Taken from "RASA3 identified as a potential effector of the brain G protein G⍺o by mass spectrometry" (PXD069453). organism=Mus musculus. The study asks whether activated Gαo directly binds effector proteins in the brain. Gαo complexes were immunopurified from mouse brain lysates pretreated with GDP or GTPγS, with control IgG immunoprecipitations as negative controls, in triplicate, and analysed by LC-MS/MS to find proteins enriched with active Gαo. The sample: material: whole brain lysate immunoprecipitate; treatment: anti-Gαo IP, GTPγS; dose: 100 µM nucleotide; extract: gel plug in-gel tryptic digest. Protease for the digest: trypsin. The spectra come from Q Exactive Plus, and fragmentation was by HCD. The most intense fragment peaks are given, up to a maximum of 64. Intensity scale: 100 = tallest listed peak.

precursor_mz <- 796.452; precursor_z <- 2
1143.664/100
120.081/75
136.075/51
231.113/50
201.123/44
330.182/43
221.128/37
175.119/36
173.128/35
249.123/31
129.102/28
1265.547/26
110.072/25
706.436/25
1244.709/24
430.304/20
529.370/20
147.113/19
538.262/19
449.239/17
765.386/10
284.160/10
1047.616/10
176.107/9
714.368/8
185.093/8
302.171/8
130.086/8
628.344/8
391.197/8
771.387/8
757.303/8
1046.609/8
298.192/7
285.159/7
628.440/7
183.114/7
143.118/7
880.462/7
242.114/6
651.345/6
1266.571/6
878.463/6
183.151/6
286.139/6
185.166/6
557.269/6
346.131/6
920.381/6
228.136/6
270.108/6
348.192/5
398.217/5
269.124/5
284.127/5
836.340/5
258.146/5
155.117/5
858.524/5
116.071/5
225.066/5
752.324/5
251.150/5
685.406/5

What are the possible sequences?
  FTVTPSTTQ(deam)VVGILK [almost certain]

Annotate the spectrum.
147.11 = y_1 | 430.30 = y_4 | 529.37 = y_5 | 628.44 = y_6 | 858.52 = y_8 | 1046.61 = y_10 | 1143.66 = y_11 | 1244.71 = y_12 | 249.12 = b_2 | 348.19 = b_3 | 449.24 = b_4 | 129.10 = y_1-18 | 130.09 = y_1-17 | 231.11 = b_2-18 | 330.18 = b_3-18 | 221.13 = a_2 | 173.13 = TV-28 internal | 183.11 = TV-18 internal | 185.09 = PS internal | 201.12 = TV internal | 284.16 = TVT-18 internal | 286.14 = TPS internal | 302.17 = TVT internal | 120.08 = immonium F | 1047.62 = y_10 iso1

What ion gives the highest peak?
The ion y_11 gives the peak at m/z 1143.664; it corresponds to the last 11 residues (PSTTQVVGILK), charge 1+.